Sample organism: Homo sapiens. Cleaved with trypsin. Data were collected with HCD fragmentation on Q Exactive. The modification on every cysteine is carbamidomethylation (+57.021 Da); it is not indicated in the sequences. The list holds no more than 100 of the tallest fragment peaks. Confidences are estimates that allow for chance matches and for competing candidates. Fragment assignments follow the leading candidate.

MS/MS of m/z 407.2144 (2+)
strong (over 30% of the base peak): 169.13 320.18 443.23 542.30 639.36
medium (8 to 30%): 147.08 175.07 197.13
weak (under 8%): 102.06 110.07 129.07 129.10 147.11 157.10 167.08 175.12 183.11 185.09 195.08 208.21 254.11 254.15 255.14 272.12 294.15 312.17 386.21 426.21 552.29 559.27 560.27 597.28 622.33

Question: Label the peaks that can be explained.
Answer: y(1) at 175.12 | y(4) at 386.21 | y(5) at 443.23 | y(6) at 542.30 | y(7) at 639.36 | y(7)^2+ at 320.18 | b(2) at 175.07 | b(3) at 272.12 | y(2)-NH3 at 255.14 | y(3)-NH3 at 312.17 | y(5)-NH3 at 426.21 | y(7)-NH3 at 622.33 | b(3)-H2O at 254.11 | a(2) at 147.08 | VG-CO internal at 129.10 | VG internal at 157.10 | SP-H2O internal at 167.08 | PV-CO internal at 169.13 | SP internal at 185.09 | PV internal at 197.13 | PVG internal at 254.15

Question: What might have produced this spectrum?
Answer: {"SSPVGGGPR": 0.99}

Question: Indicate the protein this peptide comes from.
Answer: Cdc42 effector protein 1 (CDC42EP1, Q00587), residues 302 to 310.

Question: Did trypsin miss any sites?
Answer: Zero missed sites.

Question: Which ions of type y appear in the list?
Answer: y1, y4, y5, y6 and y7.

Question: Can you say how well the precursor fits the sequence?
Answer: Theoretical m/z 407.2143; mass error +0.2 ppm.